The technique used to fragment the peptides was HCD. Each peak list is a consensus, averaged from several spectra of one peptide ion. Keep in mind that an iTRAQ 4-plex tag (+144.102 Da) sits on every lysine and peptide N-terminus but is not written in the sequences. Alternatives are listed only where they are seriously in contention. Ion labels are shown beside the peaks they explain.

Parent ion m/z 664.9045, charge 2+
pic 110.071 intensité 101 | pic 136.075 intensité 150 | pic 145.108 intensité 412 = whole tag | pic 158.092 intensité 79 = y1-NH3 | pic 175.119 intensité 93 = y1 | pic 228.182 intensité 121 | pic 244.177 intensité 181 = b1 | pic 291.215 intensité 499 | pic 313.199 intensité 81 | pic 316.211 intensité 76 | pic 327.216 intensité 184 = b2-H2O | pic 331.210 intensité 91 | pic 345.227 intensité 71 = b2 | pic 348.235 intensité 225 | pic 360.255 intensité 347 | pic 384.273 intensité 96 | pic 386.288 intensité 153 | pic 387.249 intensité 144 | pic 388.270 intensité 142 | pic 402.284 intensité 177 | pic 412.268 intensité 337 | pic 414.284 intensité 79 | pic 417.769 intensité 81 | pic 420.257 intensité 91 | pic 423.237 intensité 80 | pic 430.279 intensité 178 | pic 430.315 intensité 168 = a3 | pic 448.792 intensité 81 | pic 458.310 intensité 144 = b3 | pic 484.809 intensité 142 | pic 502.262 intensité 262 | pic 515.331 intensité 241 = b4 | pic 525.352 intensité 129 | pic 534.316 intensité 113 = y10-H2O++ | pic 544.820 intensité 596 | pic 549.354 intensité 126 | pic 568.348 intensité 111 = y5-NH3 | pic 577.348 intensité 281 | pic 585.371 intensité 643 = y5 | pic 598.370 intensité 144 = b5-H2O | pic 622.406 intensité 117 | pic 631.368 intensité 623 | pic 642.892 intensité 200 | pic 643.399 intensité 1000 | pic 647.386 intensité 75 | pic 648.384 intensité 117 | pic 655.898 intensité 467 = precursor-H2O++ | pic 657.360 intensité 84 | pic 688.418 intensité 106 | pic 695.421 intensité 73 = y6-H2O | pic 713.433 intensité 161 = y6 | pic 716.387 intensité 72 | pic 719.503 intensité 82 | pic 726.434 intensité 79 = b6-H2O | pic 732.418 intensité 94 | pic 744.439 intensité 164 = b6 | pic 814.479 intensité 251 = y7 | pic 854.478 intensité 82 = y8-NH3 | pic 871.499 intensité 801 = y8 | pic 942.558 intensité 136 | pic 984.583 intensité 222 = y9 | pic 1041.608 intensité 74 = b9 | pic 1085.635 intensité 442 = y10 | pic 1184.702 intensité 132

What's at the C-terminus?
Arginine (R).

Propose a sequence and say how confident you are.
VTLGTQPTVLR
Match confidence: high, 99%

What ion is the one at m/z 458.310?
m/z 458.310 is labelled b3, which refers to the first 3 residues (VTL), charge 1+.